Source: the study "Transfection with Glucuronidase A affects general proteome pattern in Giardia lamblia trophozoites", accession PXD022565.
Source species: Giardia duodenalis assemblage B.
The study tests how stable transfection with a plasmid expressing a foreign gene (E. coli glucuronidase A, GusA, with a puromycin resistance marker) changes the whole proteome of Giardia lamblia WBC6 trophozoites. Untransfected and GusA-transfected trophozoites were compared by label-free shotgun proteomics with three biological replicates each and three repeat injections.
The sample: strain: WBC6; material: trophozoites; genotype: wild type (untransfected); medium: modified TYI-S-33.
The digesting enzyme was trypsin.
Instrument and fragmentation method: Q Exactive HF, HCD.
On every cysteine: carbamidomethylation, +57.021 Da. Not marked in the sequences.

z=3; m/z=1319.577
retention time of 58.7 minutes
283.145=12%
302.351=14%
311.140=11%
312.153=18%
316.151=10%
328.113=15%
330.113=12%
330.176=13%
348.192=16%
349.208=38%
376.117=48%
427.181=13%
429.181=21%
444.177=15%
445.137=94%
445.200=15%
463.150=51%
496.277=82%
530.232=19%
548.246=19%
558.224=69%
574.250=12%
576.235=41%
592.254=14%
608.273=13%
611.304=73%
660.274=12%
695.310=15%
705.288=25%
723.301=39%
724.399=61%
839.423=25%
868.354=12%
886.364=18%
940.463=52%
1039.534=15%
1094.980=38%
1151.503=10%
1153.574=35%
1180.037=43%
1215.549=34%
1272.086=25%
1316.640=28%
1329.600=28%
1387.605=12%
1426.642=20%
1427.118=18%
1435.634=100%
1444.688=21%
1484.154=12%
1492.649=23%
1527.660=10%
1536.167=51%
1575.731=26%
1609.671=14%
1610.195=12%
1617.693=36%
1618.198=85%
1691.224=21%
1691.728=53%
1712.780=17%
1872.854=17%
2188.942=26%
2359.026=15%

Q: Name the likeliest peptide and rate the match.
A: DMESLFYSNPDDLAGLGCVCHMQYNVTDIDFTTK
Reliability: 0.99

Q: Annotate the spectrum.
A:
349.208	y3
496.277	y4
611.304	y5
724.399	y6
839.423	y7
940.463	y8
1039.534	y9
1153.574	y10
1316.640	y11
1444.688	y12
1575.731	y13
1712.780	y14
1872.854	y15
2188.942	y18
1094.980	y18²⁺
1151.503	y19²⁺
2359.026	y20
1180.037	y20²⁺
1215.549	y21²⁺
1272.086	y22²⁺
1329.600	y23²⁺
1435.634	y25²⁺
1492.649	y26²⁺
1536.167	y27²⁺
1617.693	y28²⁺
1691.224	y29²⁺
376.117	b3
463.150	b4
576.235	b5
723.301	b6
886.364	b7
1426.642	y25-H2O²⁺
1427.118	y25-NH3²⁺
1484.154	y26-NH3²⁺
445.137	b4-H2O
558.224	b5-H2O
705.288	b6-H2O
868.354	b7-H2O
695.310	a6
283.145	internal FY-CO
311.140	internal FY
316.151	internal VTD
328.113	internal PDD
348.192	internal SLF
1618.198	y28²⁺+i
1691.728	y29²⁺+i

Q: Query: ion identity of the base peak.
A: The ion y25²⁺ accounts for m/z 1435.634: the last 25 residues (PDDLAGLGCVCHMQYNVTDIDFTTK), charge 2+.

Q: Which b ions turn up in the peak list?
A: b3, b4, b5, b6 and b7.